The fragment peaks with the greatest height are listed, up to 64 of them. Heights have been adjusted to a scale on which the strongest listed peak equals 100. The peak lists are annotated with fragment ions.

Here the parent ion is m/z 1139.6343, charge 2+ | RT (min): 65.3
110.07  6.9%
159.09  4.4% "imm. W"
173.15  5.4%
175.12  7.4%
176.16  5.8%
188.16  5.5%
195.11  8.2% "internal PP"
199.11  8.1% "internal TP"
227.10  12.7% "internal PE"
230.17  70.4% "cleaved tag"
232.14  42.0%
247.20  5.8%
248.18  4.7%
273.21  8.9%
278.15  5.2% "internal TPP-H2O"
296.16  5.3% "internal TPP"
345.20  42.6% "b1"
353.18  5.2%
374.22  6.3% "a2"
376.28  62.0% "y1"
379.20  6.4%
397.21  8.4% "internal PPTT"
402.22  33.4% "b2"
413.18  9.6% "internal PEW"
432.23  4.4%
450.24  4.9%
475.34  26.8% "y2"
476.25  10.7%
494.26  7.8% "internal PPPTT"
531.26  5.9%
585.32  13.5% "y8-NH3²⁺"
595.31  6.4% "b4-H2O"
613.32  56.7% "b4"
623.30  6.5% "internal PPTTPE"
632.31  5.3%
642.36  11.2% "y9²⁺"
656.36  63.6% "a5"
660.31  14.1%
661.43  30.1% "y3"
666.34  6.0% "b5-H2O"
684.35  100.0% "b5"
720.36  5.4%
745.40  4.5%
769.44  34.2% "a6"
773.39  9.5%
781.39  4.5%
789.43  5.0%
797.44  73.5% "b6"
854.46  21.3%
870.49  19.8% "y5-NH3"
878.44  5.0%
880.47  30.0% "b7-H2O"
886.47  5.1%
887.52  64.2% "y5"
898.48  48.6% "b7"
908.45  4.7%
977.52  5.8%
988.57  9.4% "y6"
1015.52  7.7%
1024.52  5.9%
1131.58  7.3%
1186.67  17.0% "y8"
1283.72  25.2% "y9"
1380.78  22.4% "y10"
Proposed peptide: [+229.1629]-DGPNALTPPPTTPEWVK[+229.1629] (99%)
PTMs: a TMT 6/10/11-plex tag on the N-terminus and a TMT 6/10/11-plex tag on K17
Theoretical neutral mass: 2277.2411 Da
Precursor error: +5.7 ppm
Share of listed intensity explained: 80%
Backbone bonds with an ion: 13 of 16
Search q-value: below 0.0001
Observed mass: 2277.254 Da
Residues whose order the peaks leave open: P3-N4, P10-T11, P13-E14

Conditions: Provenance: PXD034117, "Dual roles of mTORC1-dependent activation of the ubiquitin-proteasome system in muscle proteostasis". This sample is of Mus musculus origin. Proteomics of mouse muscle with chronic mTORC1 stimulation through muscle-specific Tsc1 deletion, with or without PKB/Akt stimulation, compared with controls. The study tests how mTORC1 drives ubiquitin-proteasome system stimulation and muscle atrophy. Sample conditions: material: skeletal muscle. Enzymatic digestion was performed using trypsin. MS used: Q Exactive HF.